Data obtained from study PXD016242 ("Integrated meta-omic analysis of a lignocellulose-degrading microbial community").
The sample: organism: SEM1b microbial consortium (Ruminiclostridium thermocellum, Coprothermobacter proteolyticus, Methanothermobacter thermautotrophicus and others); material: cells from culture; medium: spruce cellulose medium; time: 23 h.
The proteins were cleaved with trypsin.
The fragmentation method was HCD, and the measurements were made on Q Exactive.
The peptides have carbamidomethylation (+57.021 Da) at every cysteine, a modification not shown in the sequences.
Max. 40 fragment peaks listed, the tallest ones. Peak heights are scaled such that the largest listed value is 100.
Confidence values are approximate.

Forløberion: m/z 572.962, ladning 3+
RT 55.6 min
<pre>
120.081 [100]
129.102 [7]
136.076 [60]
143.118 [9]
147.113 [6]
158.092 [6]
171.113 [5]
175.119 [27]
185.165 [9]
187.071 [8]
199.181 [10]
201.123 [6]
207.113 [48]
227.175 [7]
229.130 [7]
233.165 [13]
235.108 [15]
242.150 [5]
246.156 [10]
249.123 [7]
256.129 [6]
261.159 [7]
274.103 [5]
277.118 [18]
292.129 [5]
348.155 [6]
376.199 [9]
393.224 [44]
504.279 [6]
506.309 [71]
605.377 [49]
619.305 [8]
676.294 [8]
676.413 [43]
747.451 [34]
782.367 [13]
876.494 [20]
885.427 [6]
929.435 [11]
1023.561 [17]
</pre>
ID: AYGQ(deam)SSVFEAAVIFAR (prob. 60%); alternatively AYGQSSVFEAAVIFAR at M+1 (prob. 30%)
A deamidated peptide is hard to tell from a heavier isotope of the unmodified one.
Protein: Tryptophan synthase beta chain (trpB, A3DER4)
Residues: 362-377
Taxon: Acetivibrio thermocellus
Observed mass: 1715.864 Da
Labelled peaks (top candidate): F immonium 120.08; Y immonium 136.08; internal AV-CO 143.12; y1-NH3 158.09; internal AV 171.11; y1 175.12; internal GQ(deam) 187.07; a2 207.11; y2-NH3 229.13; internal IF-CO 233.17; b2 235.11; internal AAV 242.15; y2 246.16; internal FE-CO 249.12; internal IF 261.16; internal GQ(deam)S 274.10; internal FE 277.12; b3 292.13; internal FEA 348.16; y3-NH3 376.20; y3 393.22; y4 506.31; y5 605.38; b7-H2O 676.29; y6 676.41; y7 747.45; y8 876.49; y9 1023.56